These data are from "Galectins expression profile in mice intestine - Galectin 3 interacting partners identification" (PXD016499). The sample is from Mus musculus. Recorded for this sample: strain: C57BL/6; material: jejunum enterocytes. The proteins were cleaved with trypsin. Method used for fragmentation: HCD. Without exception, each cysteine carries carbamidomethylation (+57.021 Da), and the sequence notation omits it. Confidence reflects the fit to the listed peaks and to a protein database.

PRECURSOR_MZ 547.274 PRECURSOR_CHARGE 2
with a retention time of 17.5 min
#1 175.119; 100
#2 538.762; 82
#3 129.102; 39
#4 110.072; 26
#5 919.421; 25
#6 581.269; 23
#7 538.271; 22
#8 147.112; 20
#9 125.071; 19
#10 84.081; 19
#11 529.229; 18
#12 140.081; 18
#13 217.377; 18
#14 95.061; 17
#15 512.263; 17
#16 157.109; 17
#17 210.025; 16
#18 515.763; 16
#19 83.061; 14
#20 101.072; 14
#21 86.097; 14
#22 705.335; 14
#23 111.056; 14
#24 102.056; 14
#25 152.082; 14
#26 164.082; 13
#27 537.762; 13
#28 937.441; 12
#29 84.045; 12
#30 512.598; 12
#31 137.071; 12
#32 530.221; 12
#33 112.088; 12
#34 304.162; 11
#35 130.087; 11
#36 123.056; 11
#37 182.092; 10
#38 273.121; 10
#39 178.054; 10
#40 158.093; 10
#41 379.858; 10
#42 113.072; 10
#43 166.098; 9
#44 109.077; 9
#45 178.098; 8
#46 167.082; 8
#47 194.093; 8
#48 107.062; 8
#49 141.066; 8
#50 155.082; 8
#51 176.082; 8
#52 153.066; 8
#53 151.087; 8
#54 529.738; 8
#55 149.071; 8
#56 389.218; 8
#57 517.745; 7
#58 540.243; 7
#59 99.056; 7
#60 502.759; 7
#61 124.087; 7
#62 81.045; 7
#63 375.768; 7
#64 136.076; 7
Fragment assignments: 84.045 = imm E-H2O, 101.072 = imm Q, 102.056 = imm E, 112.088 = imm R-NH3, 136.076 = imm Y, 157.109 = y1-H2O, 158.093 = y1-NH3, 175.119 = y1, 273.121 = y2-NH3, 389.218 = y3, 538.271 = precursor-H2O^2, 538.762 = precursor-NH3^2, 705.335 = b5, 919.421 = b7, 937.441 = y7
Assignment: RYQQEVDR (90%)
Chemical formula: C45H72N16O16
Calculated mass: 1092.5312 Da
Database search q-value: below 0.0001
Neutral mass: 1092.533 Da
Order taken from the database: Y2-E5, V6-D7